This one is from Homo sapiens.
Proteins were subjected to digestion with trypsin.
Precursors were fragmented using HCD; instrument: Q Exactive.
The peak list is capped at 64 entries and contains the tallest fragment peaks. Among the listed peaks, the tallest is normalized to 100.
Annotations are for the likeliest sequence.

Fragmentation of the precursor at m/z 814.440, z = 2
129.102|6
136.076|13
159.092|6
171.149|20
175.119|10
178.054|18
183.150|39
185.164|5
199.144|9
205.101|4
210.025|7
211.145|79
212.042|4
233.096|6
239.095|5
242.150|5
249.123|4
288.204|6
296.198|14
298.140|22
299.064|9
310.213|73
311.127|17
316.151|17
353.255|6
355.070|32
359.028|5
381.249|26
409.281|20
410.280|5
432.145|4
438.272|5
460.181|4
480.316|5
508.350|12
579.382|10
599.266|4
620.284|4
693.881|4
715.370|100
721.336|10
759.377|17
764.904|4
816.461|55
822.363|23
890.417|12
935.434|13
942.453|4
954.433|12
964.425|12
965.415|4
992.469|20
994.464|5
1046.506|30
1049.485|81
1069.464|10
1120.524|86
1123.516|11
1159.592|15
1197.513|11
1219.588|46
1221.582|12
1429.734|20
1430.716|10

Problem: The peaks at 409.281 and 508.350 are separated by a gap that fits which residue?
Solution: Difference 99.069, in line with valine (V) (residue mass 99.068).

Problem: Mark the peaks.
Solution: 171.149 [a2], 175.119 [y1], 183.150 [int(PL-CO)], 199.144 [b2], 211.145 [int(PL)], 296.198 [b3], 310.213 [int(VPL)], 381.249 [int(PLVA)], 409.281 [b4], 438.272 [int(PLVAG)], 508.350 [b5], 579.382 [b6], 715.370 [y14²⁺], 764.904 [y15²⁺], 822.363 [y7], 992.469 [y9], 1049.485 [y10], 1120.524 [y11], 1219.588 [y12], 1429.734 [y14]

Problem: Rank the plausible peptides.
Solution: VVPLVAGGICQCLAER
Chance of being right: 0.99

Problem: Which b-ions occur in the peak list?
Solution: b2, b3, b4, b5 and b6.

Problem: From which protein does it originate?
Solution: Pulmonary surfactant-associated protein B (SFTPB, P07988), residues 237 to 252.